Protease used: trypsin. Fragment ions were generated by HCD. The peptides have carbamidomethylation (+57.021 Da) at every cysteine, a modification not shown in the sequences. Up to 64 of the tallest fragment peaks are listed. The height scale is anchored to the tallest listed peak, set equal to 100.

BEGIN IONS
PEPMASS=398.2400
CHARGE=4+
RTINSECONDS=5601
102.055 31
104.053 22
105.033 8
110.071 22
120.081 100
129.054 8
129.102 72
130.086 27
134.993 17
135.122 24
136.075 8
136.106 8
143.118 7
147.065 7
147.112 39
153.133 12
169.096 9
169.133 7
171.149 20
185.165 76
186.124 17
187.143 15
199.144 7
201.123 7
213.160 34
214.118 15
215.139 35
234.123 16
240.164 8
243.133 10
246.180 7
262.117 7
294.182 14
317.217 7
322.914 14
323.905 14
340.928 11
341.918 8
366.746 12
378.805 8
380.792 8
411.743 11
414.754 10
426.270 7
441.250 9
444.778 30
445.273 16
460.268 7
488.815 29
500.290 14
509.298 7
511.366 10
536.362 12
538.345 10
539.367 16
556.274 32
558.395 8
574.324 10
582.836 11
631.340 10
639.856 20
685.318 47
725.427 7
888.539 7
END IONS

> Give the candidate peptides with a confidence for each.
LVVNFESDKLKAVK
Assignment confidence: probable, 90%
Runners-up: none found

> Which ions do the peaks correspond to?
{"Imm-F": 120.08, "a2": 185.17, "y1-H2O": 129.10, "y1": 147.11, "b2": 213.16, "Imm-E": 102.06, "y8++": 444.78, "y1-NH3": 130.09, "y11++": 639.86, "y9-H2O++": 500.29, "y10++": 582.84, "y10-NH3++": 574.32, "y11-NH3++": 631.34, "y5": 558.40, "y3": 317.22, "y9++": 509.30, "y2": 246.18, "b4": 426.27, "y8": 888.54}

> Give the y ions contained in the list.
y1, y2, y3, y5, y8, y9, y10 and y11.

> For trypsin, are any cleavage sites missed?
Yes; the enzyme missed 2, after K9 and K11.

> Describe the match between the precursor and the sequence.
The calculated m/z is 398.2370, so the error is +7.6 ppm.

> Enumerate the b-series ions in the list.
b2 and b4.